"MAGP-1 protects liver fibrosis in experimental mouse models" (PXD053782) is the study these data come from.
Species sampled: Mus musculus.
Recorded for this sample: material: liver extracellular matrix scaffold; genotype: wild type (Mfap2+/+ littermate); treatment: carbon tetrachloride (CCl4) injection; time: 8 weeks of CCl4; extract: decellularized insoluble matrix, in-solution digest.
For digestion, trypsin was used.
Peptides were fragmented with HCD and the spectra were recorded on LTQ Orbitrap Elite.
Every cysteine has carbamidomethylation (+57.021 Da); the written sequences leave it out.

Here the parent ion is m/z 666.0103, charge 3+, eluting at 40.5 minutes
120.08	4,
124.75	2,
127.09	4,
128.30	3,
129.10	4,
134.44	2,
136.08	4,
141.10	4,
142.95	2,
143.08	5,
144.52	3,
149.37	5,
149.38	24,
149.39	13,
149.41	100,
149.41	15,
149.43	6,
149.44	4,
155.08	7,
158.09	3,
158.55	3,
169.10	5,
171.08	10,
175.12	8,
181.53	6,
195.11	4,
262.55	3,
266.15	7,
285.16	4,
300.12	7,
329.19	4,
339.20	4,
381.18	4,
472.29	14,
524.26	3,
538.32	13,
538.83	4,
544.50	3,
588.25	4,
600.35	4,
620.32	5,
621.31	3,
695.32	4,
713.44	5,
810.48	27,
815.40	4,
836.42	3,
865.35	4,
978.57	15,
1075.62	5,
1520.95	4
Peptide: ALQDM[+15.9949]SSTAPPAPLQPSIR [90%]
Modified residues: oxidation on M5 | Calculated mass: 1995.0095 Da | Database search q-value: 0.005 | Protein match: Phosphatidylinositol 3,4,5-trisphosphate 5-phosphatase 2 (Inppl1, Q6P549) | Taxon: Mus musculus | Observed mass: 1995.009 Da
What each peak is: y1-NH3 at 158.09 | y1 at 175.12 | internal-APP at 266.15 | internal-PLQ at 339.20 | y4 at 472.29 | y10++ at 538.32 | y5 at 600.35 | y6 at 713.44 | y7 at 810.48 | y9 at 978.57 | y10 at 1075.62